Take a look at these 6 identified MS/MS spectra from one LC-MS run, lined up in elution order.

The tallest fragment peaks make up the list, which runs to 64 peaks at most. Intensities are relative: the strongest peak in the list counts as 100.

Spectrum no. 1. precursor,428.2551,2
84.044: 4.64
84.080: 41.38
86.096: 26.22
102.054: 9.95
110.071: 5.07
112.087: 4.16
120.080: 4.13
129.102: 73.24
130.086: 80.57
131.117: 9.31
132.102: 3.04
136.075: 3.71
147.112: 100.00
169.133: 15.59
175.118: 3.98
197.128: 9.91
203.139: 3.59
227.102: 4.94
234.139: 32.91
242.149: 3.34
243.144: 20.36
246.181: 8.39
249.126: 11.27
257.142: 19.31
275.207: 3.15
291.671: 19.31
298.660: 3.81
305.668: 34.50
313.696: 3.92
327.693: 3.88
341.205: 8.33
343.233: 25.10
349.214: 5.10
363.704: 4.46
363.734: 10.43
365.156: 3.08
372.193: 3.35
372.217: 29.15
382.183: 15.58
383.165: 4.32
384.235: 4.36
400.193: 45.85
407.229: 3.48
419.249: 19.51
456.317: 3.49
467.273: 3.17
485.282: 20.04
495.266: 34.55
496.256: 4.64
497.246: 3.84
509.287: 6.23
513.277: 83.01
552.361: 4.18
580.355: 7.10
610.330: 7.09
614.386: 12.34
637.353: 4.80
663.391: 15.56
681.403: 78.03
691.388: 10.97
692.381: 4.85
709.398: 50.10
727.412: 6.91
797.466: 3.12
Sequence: ENRIPVK 99%
Fragment matches:
84.044: 4.64 = imm. E-18
84.080: 41.38 = imm. K-17
86.096: 26.22 = imm. L/I
102.054: 9.95 = a_1
110.071: 5.07 = ?
112.087: 4.16 = imm. R-17
120.080: 4.13 = ?
129.102: 73.24 = y_1-18
130.086: 80.57 = y_1-17
131.117: 9.31 = ?
132.102: 3.04 = ?
136.075: 3.71 = ?
147.112: 100.00 = y_1
169.133: 15.59 = internal PV-28
175.118: 3.98 = ?
197.128: 9.91 = internal PV
203.139: 3.59 = ?
227.102: 4.94 = ?
234.139: 32.91 = ?
242.149: 3.34 = ?
243.144: 20.36 = ?
246.181: 8.39 = y_2
249.126: 11.27 = ?
257.142: 19.31 = b_4^2+
275.207: 3.15 = ?
291.671: 19.31 = ?
298.660: 3.81 = ?
305.668: 34.50 = b_5^2+
313.696: 3.92 = ?
327.693: 3.88 = ?
341.205: 8.33 = ?
343.233: 25.10 = y_3
349.214: 5.10 = ?
363.704: 4.46 = ?
363.734: 10.43 = y_6^2+
365.156: 3.08 = ?
372.193: 3.35 = ?
372.217: 29.15 = ?
382.183: 15.58 = b_3-18
383.165: 4.32 = b_3-17
384.235: 4.36 = internal NRI
400.193: 45.85 = b_3
407.229: 3.48 = ?
419.249: 19.51 = p-18^2+
456.317: 3.49 = y_4
467.273: 3.17 = ?
485.282: 20.04 = a_4
495.266: 34.55 = b_4-18
496.256: 4.64 = ?
497.246: 3.84 = ?
509.287: 6.23 = ?
513.277: 83.01 = b_4
552.361: 4.18 = ?
580.355: 7.10 = ?
610.330: 7.09 = b_5
614.386: 12.34 = ?
637.353: 4.80 = ?
663.391: 15.56 = ?
681.403: 78.03 = a_6
691.388: 10.97 = b_6-18
692.381: 4.85 = ?
709.398: 50.10 = b_6
727.412: 6.91 = ?
797.466: 3.12 = ?

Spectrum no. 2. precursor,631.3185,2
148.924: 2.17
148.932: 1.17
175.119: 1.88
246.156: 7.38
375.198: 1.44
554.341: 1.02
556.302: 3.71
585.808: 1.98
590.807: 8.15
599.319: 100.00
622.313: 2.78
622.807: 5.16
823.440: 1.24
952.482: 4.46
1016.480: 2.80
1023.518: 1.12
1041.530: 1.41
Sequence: RGLVQGM(ox)EEAR 90%
Protein's organism: Prevotella intermedia
Fragment matches:
148.924: 2.17 = ?
148.932: 1.17 = ?
175.119: 1.88 = y_1
246.156: 7.38 = y_2
375.198: 1.44 = y_3
554.341: 1.02 = b_5
556.302: 3.71 = ?
585.808: 1.98 = ?
590.807: 8.15 = ?
599.319: 100.00 = p-64^2+
622.313: 2.78 = p-18^2+
622.807: 5.16 = p-17^2+
823.440: 1.24 = b_8-64
952.482: 4.46 = b_9-64
1016.480: 2.80 = b_9
1023.518: 1.12 = b_10-64
1041.530: 1.41 = y_10-64

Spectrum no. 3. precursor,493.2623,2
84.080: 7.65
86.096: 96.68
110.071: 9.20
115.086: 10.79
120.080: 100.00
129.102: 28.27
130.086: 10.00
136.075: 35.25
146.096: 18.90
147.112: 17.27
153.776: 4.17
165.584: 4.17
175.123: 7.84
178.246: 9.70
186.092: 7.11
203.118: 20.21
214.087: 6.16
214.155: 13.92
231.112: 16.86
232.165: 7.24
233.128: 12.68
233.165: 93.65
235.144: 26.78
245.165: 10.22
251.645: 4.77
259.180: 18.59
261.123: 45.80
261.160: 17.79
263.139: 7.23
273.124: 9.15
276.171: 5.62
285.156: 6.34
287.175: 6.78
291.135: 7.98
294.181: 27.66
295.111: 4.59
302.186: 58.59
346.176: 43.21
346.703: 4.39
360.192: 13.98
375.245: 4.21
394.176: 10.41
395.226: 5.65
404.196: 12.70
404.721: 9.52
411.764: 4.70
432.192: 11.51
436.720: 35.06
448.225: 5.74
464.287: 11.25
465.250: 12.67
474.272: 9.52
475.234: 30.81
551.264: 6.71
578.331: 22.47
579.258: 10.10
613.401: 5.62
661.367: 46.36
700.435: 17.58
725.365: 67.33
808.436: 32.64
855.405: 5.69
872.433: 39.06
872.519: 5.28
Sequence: LFM(ox)NGIFK 99%
Fragment matches:
84.080: 7.65 = imm. K-17
86.096: 96.68 = imm. L/I
110.071: 9.20 = ?
115.086: 10.79 = ?
120.080: 100.00 = imm. F
129.102: 28.27 = y_1-18
130.086: 10.00 = y_1-17
136.075: 35.25 = ?
146.096: 18.90 = ?
147.112: 17.27 = y_1
153.776: 4.17 = ?
165.584: 4.17 = ?
175.123: 7.84 = ?
178.246: 9.70 = ?
186.092: 7.11 = ?
203.118: 20.21 = ?
214.087: 6.16 = ?
214.155: 13.92 = ?
231.112: 16.86 = ?
232.165: 7.24 = ?
233.128: 12.68 = ?
233.165: 93.65 = a_2
235.144: 26.78 = ?
245.165: 10.22 = ?
251.645: 4.77 = ?
259.180: 18.59 = ?
261.123: 45.80 = ?
261.160: 17.79 = b_2
263.139: 7.23 = ?
273.124: 9.15 = ?
276.171: 5.62 = y_2-18
285.156: 6.34 = internal NGI
287.175: 6.78 = ?
291.135: 7.98 = ?
294.181: 27.66 = y_2
295.111: 4.59 = internal FM(ox)
302.186: 58.59 = ?
346.176: 43.21 = ?
346.703: 4.39 = ?
360.192: 13.98 = ?
375.245: 4.21 = ?
394.176: 10.41 = ?
395.226: 5.65 = ?
404.196: 12.70 = ?
404.721: 9.52 = y_7-64^2+
411.764: 4.70 = ?
432.192: 11.51 = internal M(ox)NGI
436.720: 35.06 = y_7^2+
448.225: 5.74 = ?
464.287: 11.25 = y_4
465.250: 12.67 = ?
474.272: 9.52 = ?
475.234: 30.81 = ?
551.264: 6.71 = a_5
578.331: 22.47 = y_5
579.258: 10.10 = b_5
613.401: 5.62 = ?
661.367: 46.36 = y_6-64
700.435: 17.58 = ?
725.365: 67.33 = y_6
808.436: 32.64 = y_7-64
855.405: 5.69 = y_7-17
872.433: 39.06 = y_7
872.519: 5.28 = ?

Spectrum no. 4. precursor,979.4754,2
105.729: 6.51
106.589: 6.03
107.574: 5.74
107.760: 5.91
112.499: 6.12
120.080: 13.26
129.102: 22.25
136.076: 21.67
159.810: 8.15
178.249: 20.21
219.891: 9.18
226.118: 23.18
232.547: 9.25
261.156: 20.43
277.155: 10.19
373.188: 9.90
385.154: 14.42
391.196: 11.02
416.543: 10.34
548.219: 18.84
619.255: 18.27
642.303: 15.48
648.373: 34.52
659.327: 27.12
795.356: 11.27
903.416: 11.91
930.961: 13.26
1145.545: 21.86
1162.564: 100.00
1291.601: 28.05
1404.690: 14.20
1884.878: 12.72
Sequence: GVSFYLEPGVSYHFNNK 90%
Fragment matches:
105.729: 6.51 = ?
106.589: 6.03 = ?
107.574: 5.74 = ?
107.760: 5.91 = ?
112.499: 6.12 = ?
120.080: 13.26 = imm. F
129.102: 22.25 = a_2
136.076: 21.67 = imm. Y
159.810: 8.15 = ?
178.249: 20.21 = ?
219.891: 9.18 = ?
226.118: 23.18 = b_3-18
232.547: 9.25 = ?
261.156: 20.43 = y_2
277.155: 10.19 = internal YL
373.188: 9.90 = b_4-18
385.154: 14.42 = ?
391.196: 11.02 = b_4
416.543: 10.34 = ?
548.219: 18.84 = ?
619.255: 18.27 = ?
642.303: 15.48 = y_5-17
648.373: 34.52 = ?
659.327: 27.12 = y_5
795.356: 11.27 = ?
903.416: 11.91 = ?
930.961: 13.26 = ?
1145.545: 21.86 = y_10-17
1162.564: 100.00 = y_10
1291.601: 28.05 = y_11
1404.690: 14.20 = y_12
1884.878: 12.72 = ?

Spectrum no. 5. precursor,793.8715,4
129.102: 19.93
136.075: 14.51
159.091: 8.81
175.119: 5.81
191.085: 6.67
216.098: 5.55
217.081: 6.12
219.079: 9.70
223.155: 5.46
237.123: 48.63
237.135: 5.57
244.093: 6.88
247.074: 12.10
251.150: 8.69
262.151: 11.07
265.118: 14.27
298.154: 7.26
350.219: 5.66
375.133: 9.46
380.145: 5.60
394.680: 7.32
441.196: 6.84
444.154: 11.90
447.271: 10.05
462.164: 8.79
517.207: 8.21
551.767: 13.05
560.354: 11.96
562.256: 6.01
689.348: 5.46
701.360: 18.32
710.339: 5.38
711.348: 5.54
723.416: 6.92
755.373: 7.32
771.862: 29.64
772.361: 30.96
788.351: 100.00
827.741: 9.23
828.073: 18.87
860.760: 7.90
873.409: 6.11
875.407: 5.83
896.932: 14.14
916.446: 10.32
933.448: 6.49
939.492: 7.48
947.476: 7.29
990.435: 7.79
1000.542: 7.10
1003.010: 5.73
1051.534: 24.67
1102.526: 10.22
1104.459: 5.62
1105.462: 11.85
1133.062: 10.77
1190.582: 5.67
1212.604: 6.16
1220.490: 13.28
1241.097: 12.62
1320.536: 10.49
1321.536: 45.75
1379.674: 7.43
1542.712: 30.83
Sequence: MDQSMVTDYPLVHIPEVDWKPENGESR 99%
Fragment matches:
129.102: 19.93 = ?
136.075: 14.51 = imm. Y
159.091: 8.81 = imm. W
175.119: 5.81 = y_1
191.085: 6.67 = ?
216.098: 5.55 = y_4-17^2+
217.081: 6.12 = internal TD
219.079: 9.70 = a_2
223.155: 5.46 = internal HI-28
237.123: 48.63 = ?
237.135: 5.57 = internal VH
244.093: 6.88 = internal DQ
247.074: 12.10 = b_2
251.150: 8.69 = internal HI
262.151: 11.07 = y_2
265.118: 14.27 = ?
298.154: 7.26 = ?
350.219: 5.66 = internal LVH
375.133: 9.46 = b_3
380.145: 5.60 = internal TDY
394.680: 7.32 = y_7^2+
441.196: 6.84 = internal PEVD
444.154: 11.90 = b_4-18
447.271: 10.05 = internal PLVH
462.164: 8.79 = b_4
517.207: 8.21 = ?
551.767: 13.05 = y_9^2+
560.354: 11.96 = internal PLVHI
562.256: 6.01 = y_5
689.348: 5.46 = ?
701.360: 18.32 = y_18^3+
710.339: 5.38 = ?
711.348: 5.54 = ?
723.416: 6.92 = ?
755.373: 7.32 = internal PEVDWK
771.862: 29.64 = y_13^2+
772.361: 30.96 = y_13^2+ M+1
788.351: 100.00 = y_7
827.741: 9.23 = y_21^3+
828.073: 18.87 = y_21^3+ M+1
860.760: 7.90 = y_22^3+
873.409: 6.11 = ?
875.407: 5.83 = ?
896.932: 14.14 = y_15^2+
916.446: 10.32 = y_8
933.448: 6.49 = y_24^3+
939.492: 7.48 = ?
947.476: 7.29 = ?
990.435: 7.79 = ?
1000.542: 7.10 = ?
1003.010: 5.73 = y_17^2+
1051.534: 24.67 = y_18^2+
1102.526: 10.22 = y_9
1104.459: 5.62 = ?
1105.462: 11.85 = ?
1133.062: 10.77 = y_19^2+
1190.582: 5.67 = y_20^2+
1212.604: 6.16 = ?
1220.490: 13.28 = ?
1241.097: 12.62 = y_21^2+
1320.536: 10.49 = ?
1321.536: 45.75 = ?
1379.674: 7.43 = ?
1542.712: 30.83 = y_13

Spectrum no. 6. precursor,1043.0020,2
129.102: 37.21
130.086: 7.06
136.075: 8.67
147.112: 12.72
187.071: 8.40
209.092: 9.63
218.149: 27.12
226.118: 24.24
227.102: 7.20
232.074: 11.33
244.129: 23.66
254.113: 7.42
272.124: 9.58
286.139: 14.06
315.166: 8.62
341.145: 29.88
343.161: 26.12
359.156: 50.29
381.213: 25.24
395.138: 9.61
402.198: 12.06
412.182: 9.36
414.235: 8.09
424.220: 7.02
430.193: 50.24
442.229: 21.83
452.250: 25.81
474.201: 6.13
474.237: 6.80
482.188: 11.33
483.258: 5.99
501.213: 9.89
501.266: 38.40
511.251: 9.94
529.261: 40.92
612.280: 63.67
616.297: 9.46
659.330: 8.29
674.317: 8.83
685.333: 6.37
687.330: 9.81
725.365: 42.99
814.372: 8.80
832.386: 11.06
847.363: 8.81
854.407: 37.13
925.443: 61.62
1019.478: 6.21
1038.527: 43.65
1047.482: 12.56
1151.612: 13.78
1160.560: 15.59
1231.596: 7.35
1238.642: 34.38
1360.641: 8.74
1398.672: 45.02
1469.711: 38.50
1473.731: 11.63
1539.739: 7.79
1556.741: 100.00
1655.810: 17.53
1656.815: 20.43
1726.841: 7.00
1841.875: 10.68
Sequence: DKDAVSAC(cam)SLLAEIC(cam)AYAK 99%
Fragment matches:
129.102: 37.21 = y_1-18
130.086: 7.06 = y_1-17
136.075: 8.67 = imm. Y
147.112: 12.72 = y_1
187.071: 8.40 = internal DA
209.092: 9.63 = ?
218.149: 27.12 = y_2
226.118: 24.24 = b_2-18
227.102: 7.20 = b_2-17
232.074: 11.33 = internal AC(cam)
244.129: 23.66 = b_2
254.113: 7.42 = ?
272.124: 9.58 = ?
286.139: 14.06 = internal DAV
315.166: 8.62 = internal KDA
341.145: 29.88 = b_3-18
343.161: 26.12 = ?
359.156: 50.29 = b_3
381.213: 25.24 = y_3
395.138: 9.61 = internal C(cam)AY
402.198: 12.06 = a_4
412.182: 9.36 = b_4-18
414.235: 8.09 = internal KDAV
424.220: 7.02 = ?
430.193: 50.24 = b_4
442.229: 21.83 = ?
452.250: 25.81 = y_4
474.201: 6.13 = internal AEIC(cam)
474.237: 6.80 = internal C(cam)SLL
482.188: 11.33 = ?
483.258: 5.99 = ?
501.213: 9.89 = ?
501.266: 38.40 = a_5
511.251: 9.94 = b_5-18
529.261: 40.92 = b_5
612.280: 63.67 = y_5
616.297: 9.46 = b_6
659.330: 8.29 = ?
674.317: 8.83 = ?
685.333: 6.37 = ?
687.330: 9.81 = b_7
725.365: 42.99 = y_6
814.372: 8.80 = ?
832.386: 11.06 = ?
847.363: 8.81 = b_8
854.407: 37.13 = y_7
925.443: 61.62 = y_8
1019.478: 6.21 = a_10
1038.527: 43.65 = y_9
1047.482: 12.56 = b_10
1151.612: 13.78 = y_10
1160.560: 15.59 = b_11
1231.596: 7.35 = b_12
1238.642: 34.38 = y_11
1360.641: 8.74 = b_13
1398.672: 45.02 = y_12
1469.711: 38.50 = y_13
1473.731: 11.63 = b_14
1539.739: 7.79 = ?
1556.741: 100.00 = y_14
1655.810: 17.53 = y_15
1656.815: 20.43 = y_15 M+1
1726.841: 7.00 = y_16
1841.875: 10.68 = y_17

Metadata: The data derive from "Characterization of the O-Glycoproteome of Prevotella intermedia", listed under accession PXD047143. Source species: Prevotella intermedia ATCC 25611 = DSM 20706. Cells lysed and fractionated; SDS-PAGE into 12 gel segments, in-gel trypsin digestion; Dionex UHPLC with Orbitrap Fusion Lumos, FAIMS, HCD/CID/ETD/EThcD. The sample: strain: ATCC 25611. Digestion enzyme: trypsin. The measurements were made on Orbitrap Fusion Lumos.